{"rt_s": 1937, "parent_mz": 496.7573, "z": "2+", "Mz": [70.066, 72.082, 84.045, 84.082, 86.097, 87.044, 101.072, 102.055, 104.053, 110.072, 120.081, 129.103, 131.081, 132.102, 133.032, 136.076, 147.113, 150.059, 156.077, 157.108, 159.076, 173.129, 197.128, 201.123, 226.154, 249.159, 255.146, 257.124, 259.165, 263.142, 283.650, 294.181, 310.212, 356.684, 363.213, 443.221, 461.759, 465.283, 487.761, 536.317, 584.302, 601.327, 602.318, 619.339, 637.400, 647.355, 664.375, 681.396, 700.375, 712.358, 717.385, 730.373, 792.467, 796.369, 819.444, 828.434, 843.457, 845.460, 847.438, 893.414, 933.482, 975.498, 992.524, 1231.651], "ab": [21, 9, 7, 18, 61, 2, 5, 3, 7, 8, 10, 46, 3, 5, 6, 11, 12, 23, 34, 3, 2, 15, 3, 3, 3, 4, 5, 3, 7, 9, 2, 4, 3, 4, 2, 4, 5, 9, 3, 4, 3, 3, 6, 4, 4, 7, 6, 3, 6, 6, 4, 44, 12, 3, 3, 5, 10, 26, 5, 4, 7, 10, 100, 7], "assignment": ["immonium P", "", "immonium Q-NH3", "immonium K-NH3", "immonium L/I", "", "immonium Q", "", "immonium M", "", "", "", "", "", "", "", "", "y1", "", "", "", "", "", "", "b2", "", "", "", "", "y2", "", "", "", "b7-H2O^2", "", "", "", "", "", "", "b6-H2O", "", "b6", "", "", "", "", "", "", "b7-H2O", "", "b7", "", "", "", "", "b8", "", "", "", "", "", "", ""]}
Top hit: KPTSSTQIM (high, 99%)
Modifications: none
Formula: C41H73N11O15S
Calculated monoisotopic mass: 991.5008 Da
Matched intensity: 34%
Backbone bonds with an ion: 4 of 8
Species: Homo sapiens
Residues the ladder does not order: K1-P2, T3-T6

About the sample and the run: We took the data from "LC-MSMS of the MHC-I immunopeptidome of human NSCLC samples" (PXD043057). The sample material stems from Homo sapiens. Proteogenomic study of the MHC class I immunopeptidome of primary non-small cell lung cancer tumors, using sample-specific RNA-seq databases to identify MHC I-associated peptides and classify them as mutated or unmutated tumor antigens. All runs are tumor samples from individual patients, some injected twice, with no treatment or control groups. The sample: material: lung tumor tissue; clinical group: non-small cell lung carcinoma; extract: MHC class I immunoprecipitation (W6/32), eluted peptides. Digestion: none; peptides measured without protease treatment. The experiment used orbitrap as its mass spectrometer.